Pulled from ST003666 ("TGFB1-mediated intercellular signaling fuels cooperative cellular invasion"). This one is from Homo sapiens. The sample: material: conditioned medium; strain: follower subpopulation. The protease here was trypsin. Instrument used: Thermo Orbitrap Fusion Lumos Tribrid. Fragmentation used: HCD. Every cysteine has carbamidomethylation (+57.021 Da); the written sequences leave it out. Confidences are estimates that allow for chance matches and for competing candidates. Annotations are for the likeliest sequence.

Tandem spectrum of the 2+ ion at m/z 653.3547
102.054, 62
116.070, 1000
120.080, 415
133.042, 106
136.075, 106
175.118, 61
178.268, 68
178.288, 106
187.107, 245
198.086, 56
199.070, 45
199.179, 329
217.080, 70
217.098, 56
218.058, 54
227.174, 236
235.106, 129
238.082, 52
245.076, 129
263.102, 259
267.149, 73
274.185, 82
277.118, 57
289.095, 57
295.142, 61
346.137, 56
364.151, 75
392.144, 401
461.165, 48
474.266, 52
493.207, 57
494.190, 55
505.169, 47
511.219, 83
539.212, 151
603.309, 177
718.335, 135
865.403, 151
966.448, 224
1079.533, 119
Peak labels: 175.118: y1; 274.185: y2; 474.266: y4; 603.309: y5; 718.335: y6; 865.403: y7; 966.448: y8; 1079.533: y9; 227.174: b2; 199.179: a2; 346.137: int TFD-H2O; 364.151: int TFD; 392.144: int FDE; 102.054: Imm-E; 120.080: Imm-F
Candidates, best first:
1. LLLTFDEAEVR	0.99
Chemical formula: C59H96N14O19; Mass error: -2.1 ppm; Intensity explained: 45%; Bond coverage: 8 of 10; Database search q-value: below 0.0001; Species: Homo sapiens; Neutral mass: 1304.695 Da; Peptide ends: one end was not made by the enzyme; Order not fixed by the main ion series: A8-E9